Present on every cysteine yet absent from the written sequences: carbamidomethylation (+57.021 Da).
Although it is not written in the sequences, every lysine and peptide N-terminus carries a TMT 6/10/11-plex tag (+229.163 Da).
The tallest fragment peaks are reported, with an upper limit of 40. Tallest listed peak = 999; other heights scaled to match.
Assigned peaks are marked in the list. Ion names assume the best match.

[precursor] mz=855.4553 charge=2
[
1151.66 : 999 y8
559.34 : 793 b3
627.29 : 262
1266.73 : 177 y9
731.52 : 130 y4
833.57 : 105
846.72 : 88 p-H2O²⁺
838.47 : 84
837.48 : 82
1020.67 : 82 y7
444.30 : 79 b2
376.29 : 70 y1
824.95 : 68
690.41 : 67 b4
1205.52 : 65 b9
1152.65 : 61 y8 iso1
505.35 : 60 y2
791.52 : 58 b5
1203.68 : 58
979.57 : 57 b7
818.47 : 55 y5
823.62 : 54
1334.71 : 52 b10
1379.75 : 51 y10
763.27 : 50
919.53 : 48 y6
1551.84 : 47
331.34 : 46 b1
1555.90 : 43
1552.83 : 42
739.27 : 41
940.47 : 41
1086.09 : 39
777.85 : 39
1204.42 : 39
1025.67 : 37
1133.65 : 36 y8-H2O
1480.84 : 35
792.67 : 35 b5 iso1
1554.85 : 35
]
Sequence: TLN(deam)MTTSPEEK
Probability correct: 0.99
Mods: deamidation on N3
Molecular formula: C67[13C]8H126N14[15N]2O26S
Calculated monoisotopic mass: 1708.8959 Da
Intensity explained: 72%
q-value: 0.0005
Organism: Homo sapiens
Residues the ladder does not order: P8-E9

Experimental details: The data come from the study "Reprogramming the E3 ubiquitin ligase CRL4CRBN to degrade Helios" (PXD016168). This one is from Homo sapiens. Conditions of this sample: run type: fraction series; strain: Jurkat; material: cells; health: T-cell acute lymphoblastic leukemia cell line; time: 4 hours; tmt channels: vehicle (DMSO) x3, ALV1 1 µM, ALV2 1 µM; fraction: 16. The protease here was trypsin. Recorded with CID fragmentation (instrument: Orbitrap Fusion Lumos). Fragments were measured at unit resolution, so match them within 0.5 m/z.